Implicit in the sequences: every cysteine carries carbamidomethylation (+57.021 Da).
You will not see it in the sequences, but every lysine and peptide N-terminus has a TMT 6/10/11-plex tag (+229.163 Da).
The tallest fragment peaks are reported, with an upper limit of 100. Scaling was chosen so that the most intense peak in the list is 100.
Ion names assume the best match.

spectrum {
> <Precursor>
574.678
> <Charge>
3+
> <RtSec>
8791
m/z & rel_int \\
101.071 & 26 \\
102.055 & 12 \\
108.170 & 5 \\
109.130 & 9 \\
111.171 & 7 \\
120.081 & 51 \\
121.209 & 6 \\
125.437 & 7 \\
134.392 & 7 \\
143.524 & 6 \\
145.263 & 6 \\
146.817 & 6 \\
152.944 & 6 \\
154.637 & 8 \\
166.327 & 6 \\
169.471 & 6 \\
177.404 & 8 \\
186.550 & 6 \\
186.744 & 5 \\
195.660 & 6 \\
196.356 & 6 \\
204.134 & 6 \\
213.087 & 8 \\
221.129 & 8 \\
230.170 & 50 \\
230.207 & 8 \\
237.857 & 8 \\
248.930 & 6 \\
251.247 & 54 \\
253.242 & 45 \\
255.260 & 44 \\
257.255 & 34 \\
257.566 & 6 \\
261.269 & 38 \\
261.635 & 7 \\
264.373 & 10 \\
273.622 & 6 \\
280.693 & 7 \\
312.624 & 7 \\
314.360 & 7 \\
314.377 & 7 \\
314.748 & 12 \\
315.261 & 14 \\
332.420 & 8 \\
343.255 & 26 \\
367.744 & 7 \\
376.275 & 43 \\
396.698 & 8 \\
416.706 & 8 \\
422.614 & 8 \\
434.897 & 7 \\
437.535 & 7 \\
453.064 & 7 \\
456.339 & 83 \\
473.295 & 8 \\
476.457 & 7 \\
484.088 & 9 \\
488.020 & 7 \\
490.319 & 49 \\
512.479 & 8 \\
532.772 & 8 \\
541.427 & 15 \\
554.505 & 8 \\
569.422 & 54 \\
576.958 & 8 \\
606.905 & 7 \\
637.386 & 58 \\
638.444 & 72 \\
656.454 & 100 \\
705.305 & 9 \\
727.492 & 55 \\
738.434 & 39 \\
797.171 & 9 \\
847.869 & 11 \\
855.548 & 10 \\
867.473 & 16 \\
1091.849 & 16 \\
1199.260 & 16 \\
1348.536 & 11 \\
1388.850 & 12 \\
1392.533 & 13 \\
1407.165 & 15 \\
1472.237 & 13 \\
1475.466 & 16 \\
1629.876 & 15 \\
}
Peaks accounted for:
- y1, 376.275
- y2, 490.319
- y3, 637.386
- y4, 738.434
- y5, 867.473
- b1, 343.255
- b2, 456.339
- b3, 569.422
- b4, 656.454
- b5, 727.492
- b6, 855.548
- y2-17, 473.295
- b4-18, 638.444
- a1, 315.261
- a3, 541.427
- imm Q, 101.071
- imm E, 102.055
- imm F, 120.081
- tag ion, 230.170
Best hit: ILISAQETFNK, near certain, 99%
Modifications: only the fixed ones; Formula: C73[13C]8H134N16[15N]2O22; Calculated mass: 1721.0129 Da; Share of listed intensity explained: 52%; Backbone bonds with an ion: 10 of 10; Species: Mytilus galloprovincialis; Neutral mass: 1721.012 Da

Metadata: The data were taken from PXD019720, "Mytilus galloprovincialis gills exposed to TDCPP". Species sampled: Mytilus galloprovincialis. Digested with trypsin. The data come from LTQ Orbitrap Elite.